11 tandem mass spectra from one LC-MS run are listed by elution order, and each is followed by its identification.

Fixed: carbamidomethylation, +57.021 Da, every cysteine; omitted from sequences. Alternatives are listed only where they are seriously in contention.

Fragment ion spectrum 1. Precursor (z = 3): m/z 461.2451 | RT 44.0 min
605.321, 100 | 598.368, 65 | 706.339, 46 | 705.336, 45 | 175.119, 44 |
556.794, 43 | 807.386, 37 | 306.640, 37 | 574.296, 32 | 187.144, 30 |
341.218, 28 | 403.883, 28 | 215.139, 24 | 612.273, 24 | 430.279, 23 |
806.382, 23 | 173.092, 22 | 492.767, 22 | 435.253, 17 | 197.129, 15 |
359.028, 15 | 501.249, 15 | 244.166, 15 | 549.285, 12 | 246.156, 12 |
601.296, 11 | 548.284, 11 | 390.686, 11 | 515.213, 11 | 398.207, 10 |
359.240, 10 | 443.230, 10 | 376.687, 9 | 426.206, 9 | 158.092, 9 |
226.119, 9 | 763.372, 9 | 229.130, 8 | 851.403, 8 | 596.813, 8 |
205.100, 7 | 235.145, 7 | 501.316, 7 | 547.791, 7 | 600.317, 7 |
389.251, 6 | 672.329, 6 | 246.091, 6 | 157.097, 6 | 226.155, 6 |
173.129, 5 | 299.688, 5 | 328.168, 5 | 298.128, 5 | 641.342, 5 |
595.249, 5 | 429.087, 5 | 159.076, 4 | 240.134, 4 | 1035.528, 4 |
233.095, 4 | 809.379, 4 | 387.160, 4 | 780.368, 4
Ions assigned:
| m/z | ion |
|---|---|
| 175.119 | y1 +R |
| 246.156 | y2 +A |
| 359.240 | y3 +I |
| 430.279 | y4 +A |
| 501.316 | y5 +A |
| 598.368 | y6 +P |
| 299.688 | y6^2+ |
| 435.253 | y8^2+ +RD |
| 492.767 | y9^2+ +D |
| 556.794 | y10^2+ +Q |
| 605.321 | y11^2+ +P |
| 403.883 | y11^3+ |
| 173.092 | b2 +TA |
| 398.207 | b4 +PQ |
| 158.092 | y1-17 |
| 229.130 | y2-17 |
| 547.791 | y10-18^2+ |
| 548.284 | y10-17^2+ |
| 596.813 | y11-17^2+ |
| 226.119 | internal-PQ |
| 240.134 | internal-PAA |
| 387.160 | internal-DRD |
| 612.273 | internal-PQDRD |
Candidate sequences:
1) TAPQDRDPAAIAR, probability 0.99
Protein's organism: Ruegeria pomeroyi

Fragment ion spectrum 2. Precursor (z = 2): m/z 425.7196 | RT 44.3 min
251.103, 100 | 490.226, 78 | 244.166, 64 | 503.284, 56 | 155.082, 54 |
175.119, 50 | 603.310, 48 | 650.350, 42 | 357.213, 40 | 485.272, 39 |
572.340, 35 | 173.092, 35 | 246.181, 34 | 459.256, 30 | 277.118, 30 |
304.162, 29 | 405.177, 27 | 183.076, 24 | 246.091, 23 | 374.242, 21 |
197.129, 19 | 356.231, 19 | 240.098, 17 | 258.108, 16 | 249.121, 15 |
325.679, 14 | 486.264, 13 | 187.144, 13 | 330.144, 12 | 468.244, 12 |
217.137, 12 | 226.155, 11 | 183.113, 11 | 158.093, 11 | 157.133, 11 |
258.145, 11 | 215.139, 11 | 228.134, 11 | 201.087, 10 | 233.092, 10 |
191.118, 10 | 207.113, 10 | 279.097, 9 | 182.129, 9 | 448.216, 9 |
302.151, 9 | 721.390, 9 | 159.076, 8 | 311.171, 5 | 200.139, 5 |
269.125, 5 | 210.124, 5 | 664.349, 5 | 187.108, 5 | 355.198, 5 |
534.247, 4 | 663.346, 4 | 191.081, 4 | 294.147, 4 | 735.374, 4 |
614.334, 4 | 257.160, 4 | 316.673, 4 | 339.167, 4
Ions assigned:
| m/z | ion |
|---|---|
| 246.181 | y2 +VK |
| 374.242 | y3 +Q |
| 503.284 | y4 +E |
| 650.350 | y5 +F |
| 325.679 | y5^2+ |
| 721.390 | y6 +A |
| 201.087 | b2 +EA |
| 356.231 | y3-18 |
| 357.213 | y3-17 |
| 485.272 | y4-18 |
| 316.673 | y5-18^2+ |
| 183.076 | b2-18 |
| 330.144 | b3-18 |
| 173.092 | a2 |
| 405.177 | internal-FEQ |
Candidate sequences:
1) EAFEQVK, probability 0.98
Protein's organism: Ruegeria pomeroyi

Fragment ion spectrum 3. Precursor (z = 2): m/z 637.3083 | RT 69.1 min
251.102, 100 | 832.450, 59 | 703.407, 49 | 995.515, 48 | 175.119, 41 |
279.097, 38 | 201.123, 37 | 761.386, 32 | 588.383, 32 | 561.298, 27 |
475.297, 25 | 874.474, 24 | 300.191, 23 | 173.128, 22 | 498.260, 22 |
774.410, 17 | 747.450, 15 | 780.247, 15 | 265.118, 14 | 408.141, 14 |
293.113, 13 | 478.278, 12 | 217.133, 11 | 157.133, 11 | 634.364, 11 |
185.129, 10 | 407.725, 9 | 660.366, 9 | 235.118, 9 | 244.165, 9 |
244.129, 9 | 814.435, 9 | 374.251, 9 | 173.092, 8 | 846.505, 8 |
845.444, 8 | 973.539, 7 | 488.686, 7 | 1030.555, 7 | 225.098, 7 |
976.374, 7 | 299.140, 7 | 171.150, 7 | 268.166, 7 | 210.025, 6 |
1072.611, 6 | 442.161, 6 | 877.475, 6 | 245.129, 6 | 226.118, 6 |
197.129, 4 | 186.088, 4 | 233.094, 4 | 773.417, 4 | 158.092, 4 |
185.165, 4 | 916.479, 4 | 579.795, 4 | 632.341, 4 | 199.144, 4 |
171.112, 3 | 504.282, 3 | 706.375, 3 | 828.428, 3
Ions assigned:
| m/z | ion |
|---|---|
| 175.119 | y1 +R |
| 374.251 | y3 +AK |
| 475.297 | y4 +T |
| 588.383 | y5 +L |
| 703.407 | y6 +D |
| 832.450 | y7 +E |
| 995.515 | y8 +Y |
| 498.260 | y8^2+ |
| 579.795 | y9^2+ +Y |
| 279.097 | b2 +DY |
| 442.161 | b3 +Y |
| 158.092 | y1-17 |
| 814.435 | y7-18 |
| 407.725 | y7-18^2+ |
| 251.102 | a2 |
| 173.092 | internal-TA |
| 265.118 | internal-YE-28 |
| 293.113 | internal-YE |
| 408.141 | internal-YED |
Candidate sequences:
1) DYYEDLTAKR, probability 0.99
Protein's organism: Ruegeria pomeroyi
Likely co-fragmented peptide: TVVVIGGTSGINR (2+, m/z 636.87): b2 201.123, b3 300.191, y8 761.386, y9 874.474, y10 973.539, y11 1072.611

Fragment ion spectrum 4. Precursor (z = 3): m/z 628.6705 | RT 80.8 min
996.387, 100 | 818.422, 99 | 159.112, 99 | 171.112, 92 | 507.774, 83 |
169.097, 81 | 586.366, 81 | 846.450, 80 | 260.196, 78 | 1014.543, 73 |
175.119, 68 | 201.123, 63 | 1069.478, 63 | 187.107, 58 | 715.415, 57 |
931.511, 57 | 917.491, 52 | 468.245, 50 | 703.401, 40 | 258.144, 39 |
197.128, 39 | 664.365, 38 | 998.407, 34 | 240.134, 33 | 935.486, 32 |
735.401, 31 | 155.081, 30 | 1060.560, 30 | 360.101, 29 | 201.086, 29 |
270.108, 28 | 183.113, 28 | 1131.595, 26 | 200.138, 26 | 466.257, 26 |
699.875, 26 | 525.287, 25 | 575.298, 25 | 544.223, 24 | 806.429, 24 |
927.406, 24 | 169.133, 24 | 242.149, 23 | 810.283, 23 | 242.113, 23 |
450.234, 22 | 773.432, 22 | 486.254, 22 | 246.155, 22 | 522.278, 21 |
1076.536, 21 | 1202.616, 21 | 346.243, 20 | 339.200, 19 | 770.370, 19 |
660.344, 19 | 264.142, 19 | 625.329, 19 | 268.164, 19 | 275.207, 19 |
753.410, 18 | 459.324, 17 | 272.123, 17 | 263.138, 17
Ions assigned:
| m/z | ion |
|---|---|
| 275.207 | y2 +KK |
| 346.243 | y3 +A |
| 459.324 | y4 +L |
| 703.401 | y6 +DE |
| 818.422 | y7 +D |
| 931.511 | y8 +I |
| 466.257 | y8^2+ |
| 1060.560 | y9 +E |
| 1131.595 | y10 +A |
| 1202.616 | y11 +A |
| 699.875 | y13^2+ +PV |
| 486.254 | b4 |
| 753.410 | b7 +PVA |
| 339.200 | b3-18 |
| 468.245 | b4-18 |
| 664.365 | b6-18 |
| 735.401 | b7-18 |
| 806.429 | b8-18 |
| 935.486 | b9-18 |
| 201.123 | a2 |
| 242.149 | internal-VAA |
| 268.164 | internal-PVA |
| 272.123 | internal-AAE |
| 360.101 | internal-DDE |
Candidate sequences:
1) EVKEPVAAEIDDELAKK, probability 0.98
Protein's organism: Ruegeria pomeroyi

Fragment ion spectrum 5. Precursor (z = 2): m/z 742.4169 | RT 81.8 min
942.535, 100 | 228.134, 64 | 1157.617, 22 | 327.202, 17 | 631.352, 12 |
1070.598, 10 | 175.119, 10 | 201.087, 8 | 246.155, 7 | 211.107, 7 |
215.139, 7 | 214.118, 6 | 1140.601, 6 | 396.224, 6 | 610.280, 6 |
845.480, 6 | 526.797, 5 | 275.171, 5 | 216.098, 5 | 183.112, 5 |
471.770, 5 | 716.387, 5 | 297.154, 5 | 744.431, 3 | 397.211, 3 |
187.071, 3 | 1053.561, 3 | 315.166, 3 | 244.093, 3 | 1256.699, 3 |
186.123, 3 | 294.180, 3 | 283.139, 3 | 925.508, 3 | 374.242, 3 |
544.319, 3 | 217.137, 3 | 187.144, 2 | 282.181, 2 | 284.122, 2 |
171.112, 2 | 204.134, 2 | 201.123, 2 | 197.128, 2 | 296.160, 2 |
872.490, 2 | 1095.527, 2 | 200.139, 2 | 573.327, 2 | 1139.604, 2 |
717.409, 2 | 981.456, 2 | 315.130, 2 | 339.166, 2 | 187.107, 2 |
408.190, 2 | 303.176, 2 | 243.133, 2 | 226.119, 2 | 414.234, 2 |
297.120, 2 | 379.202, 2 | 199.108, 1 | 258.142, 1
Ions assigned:
| m/z | ion |
|---|---|
| 175.119 | y1 +R |
| 246.155 | y2 +A |
| 544.319 | y5 +NAL |
| 631.352 | y6 +S |
| 744.431 | y7 +I |
| 845.480 | y8 +T |
| 942.535 | y9 +P |
| 471.770 | y9^2+ |
| 1070.598 | y10 +Q |
| 1157.617 | y11 +S |
| 1256.699 | y12 +V |
| 228.134 | b2 +LN |
| 327.202 | b3 +V |
| 414.234 | b4 +S |
| 925.508 | y9-17 |
| 1053.561 | y10-17 |
| 526.797 | y10-18^2+ |
| 1139.604 | y11-18 |
| 1140.601 | y11-17 |
| 211.107 | b2-17 |
| 396.224 | b4-18 |
| 397.211 | b4-17 |
| 200.139 | a2 |
| 171.112 | internal-PT-28 |
| 183.112 | internal-IS-18 |
| 186.123 | internal-NV-28 |
| 187.107 | internal-VS |
| 187.144 | internal-TI-28 |
| 197.128 | internal-TI-18 |
| 199.108 | internal-PT |
| 201.123 | internal-IS |
| 214.118 | internal-NV |
| 215.139 | internal-TI |
| 216.098 | internal-SQ |
| 226.119 | internal-QP |
| 297.154 | internal-VSQ-18 |
| 315.166 | internal-VSQ |
Candidate sequences:
1) LNVSQPTISNALAR, probability 0.99
Protein's organism: Ruegeria pomeroyi

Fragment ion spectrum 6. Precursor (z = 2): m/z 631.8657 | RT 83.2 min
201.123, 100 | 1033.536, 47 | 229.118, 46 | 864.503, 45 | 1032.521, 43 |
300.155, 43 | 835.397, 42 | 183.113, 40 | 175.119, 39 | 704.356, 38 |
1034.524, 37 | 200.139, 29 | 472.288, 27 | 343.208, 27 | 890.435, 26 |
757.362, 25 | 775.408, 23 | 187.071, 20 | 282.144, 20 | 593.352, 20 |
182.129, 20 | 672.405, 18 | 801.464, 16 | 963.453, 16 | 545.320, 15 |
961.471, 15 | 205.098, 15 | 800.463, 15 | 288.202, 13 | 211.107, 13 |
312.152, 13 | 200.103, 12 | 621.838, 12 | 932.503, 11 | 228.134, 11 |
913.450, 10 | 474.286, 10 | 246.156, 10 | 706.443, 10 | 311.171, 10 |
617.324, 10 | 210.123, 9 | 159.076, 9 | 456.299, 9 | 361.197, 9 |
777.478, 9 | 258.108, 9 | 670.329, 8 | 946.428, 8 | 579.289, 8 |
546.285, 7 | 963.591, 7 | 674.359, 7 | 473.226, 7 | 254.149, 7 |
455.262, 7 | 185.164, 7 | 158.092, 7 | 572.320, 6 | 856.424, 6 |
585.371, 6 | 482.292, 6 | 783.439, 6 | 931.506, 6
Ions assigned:
| m/z | ion |
|---|---|
| 175.119 | y1 +R |
| 246.156 | y2 +A |
| 343.208 | y3 +P |
| 456.299 | y4 +I |
| 593.352 | y5 +H |
| 706.443 | y6 +L |
| 777.478 | y7 +A |
| 864.503 | y8 +S |
| 482.292 | y9^2+ +V |
| 187.071 | b2 +GE |
| 300.155 | b3 +L |
| 158.092 | y1-17 |
| 282.144 | b3-18 |
| 159.076 | a2 |
Candidate sequences:
1) GELVSALHIPAR, probability 0.99
Protein's organism: Ruegeria pomeroyi
Likely co-fragmented peptide: QVTMQSLPSIR (2+, m/z 630.34): b2 228.134, y2 288.202, y4 472.288, y5 585.371, y6 672.405, y7 800.463, y8 931.506

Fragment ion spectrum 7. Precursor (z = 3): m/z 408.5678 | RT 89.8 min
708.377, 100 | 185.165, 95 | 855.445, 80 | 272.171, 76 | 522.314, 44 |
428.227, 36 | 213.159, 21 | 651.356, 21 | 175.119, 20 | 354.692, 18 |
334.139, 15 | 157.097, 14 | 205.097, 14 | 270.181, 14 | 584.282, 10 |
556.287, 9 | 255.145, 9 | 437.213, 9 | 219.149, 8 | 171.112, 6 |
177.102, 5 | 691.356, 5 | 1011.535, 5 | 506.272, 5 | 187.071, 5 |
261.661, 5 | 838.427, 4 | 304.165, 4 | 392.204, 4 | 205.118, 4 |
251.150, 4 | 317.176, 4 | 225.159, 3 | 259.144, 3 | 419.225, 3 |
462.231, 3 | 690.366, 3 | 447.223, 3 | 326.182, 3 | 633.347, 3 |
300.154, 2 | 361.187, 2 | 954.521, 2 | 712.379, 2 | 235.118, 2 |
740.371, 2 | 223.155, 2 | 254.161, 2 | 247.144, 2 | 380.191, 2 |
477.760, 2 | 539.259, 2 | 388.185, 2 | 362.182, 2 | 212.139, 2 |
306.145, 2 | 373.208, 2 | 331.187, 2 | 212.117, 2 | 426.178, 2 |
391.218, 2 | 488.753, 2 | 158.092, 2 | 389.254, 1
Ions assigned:
| m/z | ion |
|---|---|
| 175.119 | y1 +R |
| 272.171 | y2 +P |
| 205.118 | y3^2+ +H |
| 522.314 | y4 +L |
| 261.661 | y4^2+ |
| 651.356 | y5 +E |
| 326.182 | y5^2+ |
| 708.377 | y6 +G |
| 354.692 | y6^2+ |
| 855.445 | y7 +F |
| 428.227 | y7^2+ |
| 954.521 | y8 +V |
| 477.760 | y8^2+ |
| 1011.535 | y9 +G |
| 506.272 | y9^2+ |
| 213.159 | b2 +VL |
| 270.181 | b3 +G |
| 158.092 | y1-17 |
| 254.161 | y2-18 |
| 255.145 | y2-17 |
| 391.218 | y3-18 |
| 392.204 | y3-17 |
| 633.347 | y5-18 |
| 317.176 | y5-18^2+ |
| 690.366 | y6-18 |
| 691.356 | y6-17 |
| 419.225 | y7-18^2+ |
| 185.165 | a2 |
| 157.097 | internal-GV |
| 171.112 | internal-LG |
| 177.102 | internal-FG-28 |
| 187.071 | internal-GE |
| 205.097 | internal-FG |
| 219.149 | internal-VF-28 |
| 223.155 | internal-LH-28 |
| 235.118 | internal-HP |
| 247.144 | internal-VF |
| 251.150 | internal-LH |
| 300.154 | internal-GEL |
| 304.165 | internal-GVF |
| 334.139 | internal-FGE |
| 361.187 | internal-GVFG |
| 362.182 | internal-ELH-18 |
| 380.191 | internal-ELH |
| 437.213 | internal-GELH |
| 447.223 | internal-FGEL |
Candidate sequences:
1) VLGVFGELHPR, probability 0.99
Protein's organism: Ruegeria pomeroyi

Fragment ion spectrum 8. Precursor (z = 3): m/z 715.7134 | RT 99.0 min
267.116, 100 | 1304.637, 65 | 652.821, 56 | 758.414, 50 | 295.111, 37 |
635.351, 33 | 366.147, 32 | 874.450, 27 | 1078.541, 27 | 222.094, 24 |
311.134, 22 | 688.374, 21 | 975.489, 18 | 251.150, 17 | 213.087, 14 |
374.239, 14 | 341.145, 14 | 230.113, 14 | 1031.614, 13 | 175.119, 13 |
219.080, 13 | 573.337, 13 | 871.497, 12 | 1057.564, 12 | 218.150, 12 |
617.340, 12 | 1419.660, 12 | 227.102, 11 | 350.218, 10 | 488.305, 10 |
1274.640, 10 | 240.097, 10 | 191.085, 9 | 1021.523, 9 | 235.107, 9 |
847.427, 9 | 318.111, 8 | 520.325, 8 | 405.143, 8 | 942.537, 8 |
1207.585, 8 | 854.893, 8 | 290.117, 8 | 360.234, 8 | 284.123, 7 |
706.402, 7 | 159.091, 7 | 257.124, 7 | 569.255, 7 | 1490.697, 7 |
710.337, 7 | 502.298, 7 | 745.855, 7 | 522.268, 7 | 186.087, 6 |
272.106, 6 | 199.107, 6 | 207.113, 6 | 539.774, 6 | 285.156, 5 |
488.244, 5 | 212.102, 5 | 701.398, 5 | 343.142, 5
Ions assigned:
| m/z | ion |
|---|---|
| 218.150 | y2 +AK |
| 374.239 | y4 +GV |
| 502.298 | y5 +Q |
| 573.337 | y6 +A |
| 701.398 | y7 +Q |
| 758.414 | y8 +G |
| 871.497 | y9 +L |
| 942.537 | y10 +A |
| 1057.564 | y11 +D |
| 251.150 | b2 +LH |
| 350.218 | b3 +V |
| 520.325 | b5 +GL |
| 635.351 | b6 +D |
| 847.427 | b8 +PD |
| 975.489 | b9 +Q |
| 488.244 | b9^2+ |
| 1274.640 | b12 +LDA |
| 617.340 | b6-18 |
| 257.124 | internal-GQA |
| 285.156 | internal-QGV |
| 341.145 | internal-PDQ |
| 569.255 | internal-PDQLD |
Candidate sequences:
1) LHVGLDPDQLDALGQAQGVAK, probability 0.99
Protein's organism: Ruegeria pomeroyi
Likely co-fragmented peptide: MYAASMADPEGFWAEQGKR (3+, m/z 715.65): y1 175.119, b2 295.111, y3 360.234, b3 366.147, y6 688.374, y7 874.450, y8 1021.523, y9 1078.541, y10 1207.585, y11 1304.637, y12 1419.660, y13 1490.697

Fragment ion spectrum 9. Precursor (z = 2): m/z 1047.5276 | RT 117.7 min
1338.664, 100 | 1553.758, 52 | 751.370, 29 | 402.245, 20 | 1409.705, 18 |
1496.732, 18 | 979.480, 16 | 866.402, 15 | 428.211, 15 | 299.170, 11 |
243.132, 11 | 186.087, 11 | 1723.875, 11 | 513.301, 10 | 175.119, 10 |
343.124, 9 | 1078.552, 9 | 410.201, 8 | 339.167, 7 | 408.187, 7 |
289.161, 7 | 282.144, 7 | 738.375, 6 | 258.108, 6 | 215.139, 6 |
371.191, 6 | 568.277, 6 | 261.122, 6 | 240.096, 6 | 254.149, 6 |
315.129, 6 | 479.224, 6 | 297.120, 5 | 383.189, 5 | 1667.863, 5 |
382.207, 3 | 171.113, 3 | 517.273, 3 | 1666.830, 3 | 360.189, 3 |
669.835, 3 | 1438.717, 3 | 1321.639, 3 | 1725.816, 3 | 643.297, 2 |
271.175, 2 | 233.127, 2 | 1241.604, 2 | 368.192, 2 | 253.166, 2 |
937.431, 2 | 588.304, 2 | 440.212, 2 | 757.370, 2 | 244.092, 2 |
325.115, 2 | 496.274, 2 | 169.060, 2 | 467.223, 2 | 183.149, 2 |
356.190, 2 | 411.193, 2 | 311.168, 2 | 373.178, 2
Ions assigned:
| m/z | ion |
|---|---|
| 175.119 | y1 +R |
| 289.161 | y2 +N |
| 402.245 | y3 +I |
| 517.273 | y4 +D |
| 751.370 | y6 +SF |
| 866.402 | y7 +D |
| 979.480 | y8 +L |
| 1078.552 | y9 +V |
| 1241.604 | y10 +Y |
| 1338.664 | y11 +P |
| 669.835 | y11^2+ |
| 1409.705 | y12 +A |
| 1496.732 | y13 +S |
| 1553.758 | y14 +G |
| 1666.830 | y15 +I |
| 1723.875 | y16 +G |
| 243.132 | b2 +LE |
| 371.191 | b3 +Q |
| 428.211 | b4 +G |
| 1321.639 | y11-17 |
| 410.201 | b4-18 |
| 738.375 | b8-18 |
| 215.139 | a2 |
| 171.113 | internal-GI |
| 186.087 | internal-QG |
| 233.127 | internal-PY-28 |
| 240.096 | internal-EQ-18 |
| 258.108 | internal-EQ |
| 261.122 | internal-PY |
| 297.120 | internal-EQG-18 |
| 299.170 | internal-QGI |
| 315.129 | internal-EQG |
| 356.190 | internal-QGIG |
| 360.189 | internal-PYV |
| 588.304 | internal-PYVLD |
Candidate sequences:
1) LEQGIGSAPYVLDSFDINR, probability 0.99
Protein's organism: Ruegeria pomeroyi

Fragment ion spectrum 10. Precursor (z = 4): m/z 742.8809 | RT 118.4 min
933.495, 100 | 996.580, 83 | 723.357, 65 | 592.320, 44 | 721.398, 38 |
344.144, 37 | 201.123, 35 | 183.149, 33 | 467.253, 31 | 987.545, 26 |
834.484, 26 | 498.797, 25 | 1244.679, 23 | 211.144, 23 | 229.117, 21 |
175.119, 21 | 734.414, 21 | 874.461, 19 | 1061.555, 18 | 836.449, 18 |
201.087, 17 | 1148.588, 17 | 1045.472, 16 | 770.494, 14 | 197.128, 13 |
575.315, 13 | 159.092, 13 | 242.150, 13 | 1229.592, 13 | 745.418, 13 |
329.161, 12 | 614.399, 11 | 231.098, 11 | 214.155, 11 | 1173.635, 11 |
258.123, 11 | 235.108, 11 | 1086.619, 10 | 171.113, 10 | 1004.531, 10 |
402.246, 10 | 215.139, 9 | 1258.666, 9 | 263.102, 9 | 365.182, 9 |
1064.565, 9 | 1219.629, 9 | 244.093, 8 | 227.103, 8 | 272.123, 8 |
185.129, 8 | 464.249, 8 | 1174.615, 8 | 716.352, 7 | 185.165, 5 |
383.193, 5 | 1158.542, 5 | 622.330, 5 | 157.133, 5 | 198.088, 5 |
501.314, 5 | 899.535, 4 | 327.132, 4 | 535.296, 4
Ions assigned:
| m/z | ion |
|---|---|
| 175.119 | y1 +R |
| 535.296 | y4 +FNV |
| 592.320 | y5 +G |
| 723.357 | y6 +M |
| 836.449 | y7 +I |
| 933.495 | y8 +P |
| 467.253 | y8^2+ |
| 1004.531 | y9 +A |
| 1061.555 | y10 +G |
| 1148.588 | y11 +S |
| 1219.629 | y12 +A |
| 721.398 | b8 |
| 834.484 | b9 +I |
| 1064.565 | b11 +TE |
| 185.165 | a2 |
| 242.150 | internal-GAI |
| 272.123 | internal-DVG |
Candidate sequences:
1) VLHSGVGAITETDVGLAEASGAPIMGFNVR, probability 0.90
Protein's organism: Ruegeria pomeroyi

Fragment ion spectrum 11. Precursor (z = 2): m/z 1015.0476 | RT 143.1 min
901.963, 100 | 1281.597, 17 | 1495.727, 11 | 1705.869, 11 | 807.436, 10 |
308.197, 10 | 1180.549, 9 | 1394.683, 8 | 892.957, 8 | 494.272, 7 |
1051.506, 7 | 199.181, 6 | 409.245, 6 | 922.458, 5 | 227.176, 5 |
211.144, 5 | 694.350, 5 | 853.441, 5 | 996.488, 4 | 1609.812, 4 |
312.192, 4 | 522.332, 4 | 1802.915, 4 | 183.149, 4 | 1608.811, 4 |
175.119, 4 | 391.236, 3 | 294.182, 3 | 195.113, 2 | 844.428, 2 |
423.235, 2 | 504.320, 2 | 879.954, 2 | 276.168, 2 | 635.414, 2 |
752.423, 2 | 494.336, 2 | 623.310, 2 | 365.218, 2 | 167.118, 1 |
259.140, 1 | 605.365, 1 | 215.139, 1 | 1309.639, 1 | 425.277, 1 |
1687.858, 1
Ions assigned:
| m/z | ion |
|---|---|
| 175.119 | y1 +R |
| 276.168 | y2 +T |
| 423.235 | y3 +F |
| 494.272 | y4 +A |
| 623.310 | y5 +E |
| 694.350 | y6 +A |
| 807.436 | y7 +I |
| 922.458 | y8 +D |
| 1051.506 | y9 +E |
| 1180.549 | y10 +E |
| 1281.597 | y11 +T |
| 1394.683 | y12 +L |
| 1495.727 | y13 +T |
| 1608.811 | y14 +L |
| 1705.869 | y15 +P |
| 853.441 | y15^2+ |
| 1802.915 | y16 +P |
| 901.963 | y16^2+ |
| 227.176 | b2 +LL |
| 635.414 | b6 |
| 259.140 | y2-17 |
| 1687.858 | y15-18 |
| 844.428 | y15-18^2+ |
| 892.957 | y16-18^2+ |
| 199.181 | a2 |
| 167.118 | internal-PP-28 |
| 183.149 | internal-LP-28 |
| 195.113 | internal-PP |
| 211.144 | internal-LP |
| 215.139 | internal-LT |
| 294.182 | internal-PLT-18 |
| 308.197 | internal-LPP |
| 312.192 | internal-PLT |
| 409.245 | internal-PPLT |
| 425.277 | internal-PLTL |
| 522.332 | internal-PPLTL |
| 1609.812 | y14 isotope |
Candidate sequences:
1) LLPPLTLTEEDIAEAFTR, probability 0.99
Protein's organism: Ruegeria pomeroyi

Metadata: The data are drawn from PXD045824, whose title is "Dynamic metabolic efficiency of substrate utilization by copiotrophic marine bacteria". Species in the dataset: Alteromonas macleodii and Ruegeria pomeroyi DSS-3. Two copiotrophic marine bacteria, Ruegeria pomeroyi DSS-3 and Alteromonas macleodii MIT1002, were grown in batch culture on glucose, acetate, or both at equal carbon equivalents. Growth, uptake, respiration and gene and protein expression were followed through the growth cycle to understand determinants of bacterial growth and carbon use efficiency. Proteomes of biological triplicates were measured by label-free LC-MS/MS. The sample: strain: DSS-3; material: cells; medium: acetate. Digestion was done with trypsin. The instrument used was Orbitrap Fusion.